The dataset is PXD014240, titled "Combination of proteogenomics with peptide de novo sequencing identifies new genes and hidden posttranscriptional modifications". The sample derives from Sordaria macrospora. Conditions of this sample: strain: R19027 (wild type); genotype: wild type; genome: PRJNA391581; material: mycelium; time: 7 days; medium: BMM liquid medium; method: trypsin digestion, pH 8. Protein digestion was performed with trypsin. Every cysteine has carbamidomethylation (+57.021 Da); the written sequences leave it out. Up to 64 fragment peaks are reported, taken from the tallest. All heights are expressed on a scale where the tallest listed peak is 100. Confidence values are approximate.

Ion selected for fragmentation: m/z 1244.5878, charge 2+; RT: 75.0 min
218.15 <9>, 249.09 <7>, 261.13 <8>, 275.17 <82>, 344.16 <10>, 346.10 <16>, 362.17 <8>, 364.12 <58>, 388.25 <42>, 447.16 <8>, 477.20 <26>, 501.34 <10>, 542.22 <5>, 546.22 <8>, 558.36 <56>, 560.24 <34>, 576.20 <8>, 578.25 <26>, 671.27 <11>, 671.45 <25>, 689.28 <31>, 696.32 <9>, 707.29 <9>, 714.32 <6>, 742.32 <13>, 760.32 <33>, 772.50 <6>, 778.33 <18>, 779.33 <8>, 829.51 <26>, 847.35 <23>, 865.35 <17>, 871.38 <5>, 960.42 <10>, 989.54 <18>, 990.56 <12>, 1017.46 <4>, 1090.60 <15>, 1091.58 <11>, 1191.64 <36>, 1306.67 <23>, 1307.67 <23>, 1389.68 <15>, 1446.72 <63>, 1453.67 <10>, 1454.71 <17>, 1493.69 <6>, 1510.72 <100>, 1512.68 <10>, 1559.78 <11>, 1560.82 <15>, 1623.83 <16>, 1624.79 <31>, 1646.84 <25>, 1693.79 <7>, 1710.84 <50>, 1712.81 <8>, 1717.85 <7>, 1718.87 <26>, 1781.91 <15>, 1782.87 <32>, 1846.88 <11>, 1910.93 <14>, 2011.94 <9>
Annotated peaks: 218.15 (y2); 275.17 (y3); 388.25 (y4); 501.34 (y5); 558.36 (y6); 671.45 (y7); 772.50 (y8); 829.51 (y9); 989.54 (y10); 1090.60 (y11); 1191.64 (y12); 1306.67 (y13); 1510.72 (y15); 1623.83 (y16); 1710.84 (y17); 1781.91 (y18); 1910.93 (y19); 2011.94 (y20); 364.12 (b3); 477.20 (b4); 578.25 (b5); 707.29 (b6); 778.33 (b7); 865.35 (b8); 1446.72 (y15-CH4SO); 1493.69 (y15-NH3); 1646.84 (y17-CH4SO); 1693.79 (y17-NH3); 346.10 (b3-H2O); 560.24 (b5-H2O); 689.28 (b6-H2O); 760.32 (b7-H2O); 847.35 (b8-H2O); 960.42 (b9-H2O); 1017.46 (b10-H2O); 249.09 (TM[Oxidation] internal); 261.13 (M[Oxidation]L internal); 344.16 (TM[Oxidation]L-H2O internal); 362.17 (TM[Oxidation]L internal); 1307.67 (y13+i)
Candidate: DTM[Oxidation]LTEASLGM[Oxidation]DTTCGTLGLIGAK
Confidence in the match: 99%
Mods: oxidation on M3 and oxidation on M11; Elemental formula: C101H174N26O40S3; Monoisotopic mass: 2487.1543 Da; Precursor mass error: +2.7 ppm; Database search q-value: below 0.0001; Source protein: Amidase domain-containing protein (SMACR_07005, A0A8S8ZT19); Taxon: Sordaria macrospora; Observed mass: 2487.161 Da; Residues the ladder does not order: D1-M3, G10-M11, A23-K24